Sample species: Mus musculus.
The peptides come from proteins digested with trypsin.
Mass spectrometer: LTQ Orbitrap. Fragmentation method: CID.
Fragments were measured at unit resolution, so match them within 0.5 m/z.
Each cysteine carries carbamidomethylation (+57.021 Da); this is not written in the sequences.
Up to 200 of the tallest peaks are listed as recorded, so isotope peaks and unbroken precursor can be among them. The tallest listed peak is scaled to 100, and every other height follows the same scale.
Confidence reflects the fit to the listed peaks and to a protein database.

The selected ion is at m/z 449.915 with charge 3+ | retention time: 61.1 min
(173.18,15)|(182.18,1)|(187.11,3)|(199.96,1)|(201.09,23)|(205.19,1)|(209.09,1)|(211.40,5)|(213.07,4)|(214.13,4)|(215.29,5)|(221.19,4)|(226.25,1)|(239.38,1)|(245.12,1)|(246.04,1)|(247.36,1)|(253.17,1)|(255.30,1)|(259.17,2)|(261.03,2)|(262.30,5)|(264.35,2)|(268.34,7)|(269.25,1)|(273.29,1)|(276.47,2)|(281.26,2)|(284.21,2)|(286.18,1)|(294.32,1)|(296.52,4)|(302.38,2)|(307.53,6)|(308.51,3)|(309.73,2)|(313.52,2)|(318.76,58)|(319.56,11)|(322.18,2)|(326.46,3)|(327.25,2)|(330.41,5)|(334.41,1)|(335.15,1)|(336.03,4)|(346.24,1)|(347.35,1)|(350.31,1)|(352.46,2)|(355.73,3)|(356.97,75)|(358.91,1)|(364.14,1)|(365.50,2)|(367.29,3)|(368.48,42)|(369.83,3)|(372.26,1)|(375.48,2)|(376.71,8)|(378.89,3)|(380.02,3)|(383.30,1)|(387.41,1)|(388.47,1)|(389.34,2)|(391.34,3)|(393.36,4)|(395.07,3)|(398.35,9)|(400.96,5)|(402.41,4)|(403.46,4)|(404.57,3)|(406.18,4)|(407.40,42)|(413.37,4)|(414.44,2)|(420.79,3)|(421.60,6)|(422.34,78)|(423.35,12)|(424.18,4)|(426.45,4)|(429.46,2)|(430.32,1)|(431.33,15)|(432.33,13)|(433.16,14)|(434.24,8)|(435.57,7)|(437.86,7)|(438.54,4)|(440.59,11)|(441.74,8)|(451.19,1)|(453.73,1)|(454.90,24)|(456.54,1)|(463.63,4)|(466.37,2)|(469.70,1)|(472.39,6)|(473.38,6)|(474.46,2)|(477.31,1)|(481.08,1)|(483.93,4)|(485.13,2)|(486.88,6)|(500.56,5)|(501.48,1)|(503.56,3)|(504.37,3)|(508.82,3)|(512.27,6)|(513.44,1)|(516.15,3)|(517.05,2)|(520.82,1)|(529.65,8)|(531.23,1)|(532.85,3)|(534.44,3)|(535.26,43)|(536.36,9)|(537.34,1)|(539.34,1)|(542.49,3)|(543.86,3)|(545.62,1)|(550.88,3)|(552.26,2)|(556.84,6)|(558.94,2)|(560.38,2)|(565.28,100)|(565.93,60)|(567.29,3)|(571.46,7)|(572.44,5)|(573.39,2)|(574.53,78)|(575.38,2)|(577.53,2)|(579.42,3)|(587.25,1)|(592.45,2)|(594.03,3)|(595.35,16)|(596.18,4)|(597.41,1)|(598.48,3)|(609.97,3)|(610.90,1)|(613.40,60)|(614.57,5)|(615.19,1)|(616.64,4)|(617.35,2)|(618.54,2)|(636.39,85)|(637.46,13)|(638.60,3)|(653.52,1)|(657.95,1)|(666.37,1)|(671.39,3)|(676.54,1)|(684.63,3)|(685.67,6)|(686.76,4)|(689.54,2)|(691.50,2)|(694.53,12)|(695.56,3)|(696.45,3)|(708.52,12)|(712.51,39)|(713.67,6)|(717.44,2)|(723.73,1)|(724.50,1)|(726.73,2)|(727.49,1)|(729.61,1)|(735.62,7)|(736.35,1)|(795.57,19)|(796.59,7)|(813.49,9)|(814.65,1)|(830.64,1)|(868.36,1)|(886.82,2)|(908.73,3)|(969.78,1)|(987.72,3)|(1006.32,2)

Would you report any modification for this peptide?
None to report.

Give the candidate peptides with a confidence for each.
TVGELLVTICSR
Chance of being right: 0.99

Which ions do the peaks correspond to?
| m/z | ion |
|---|---|
| 173.18 | a2 |
| 201.09 | b2 |
| 262.30 | y2 |
| 318.76 | y5^2 |
| 356.97 | b7^2 |
| 368.48 | y6^2 |
| 398.35 | b8-H2O^2 |
| 407.40 | b8^2 |
| 422.34 | y3 |
| 423.35 | y3 isotope |
| 454.90 | b9-H2O^2 |
| 535.26 | y4 |
| 536.36 | y4 isotope |
| 574.53 | y10^2 |
| 595.35 | b6-H2O |
| 596.18 | b6-H2O isotope |
| 613.40 | b6 |
| 614.57 | b6 isotope |
| 636.39 | y5 |
| 637.46 | y5 isotope |
| 694.53 | b7-H2O |
| 695.56 | b7-H2O isotope |
| 712.51 | b7 |
| 713.67 | b7 isotope |
| 795.57 | b8-H2O |
| 796.59 | b8-H2O isotope |
| 813.49 | b8 |
| 814.65 | b8 isotope |

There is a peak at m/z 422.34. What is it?
The peak at m/z 422.34 is the ion y3, which here means the last 3 residues (CSR), charge 1+.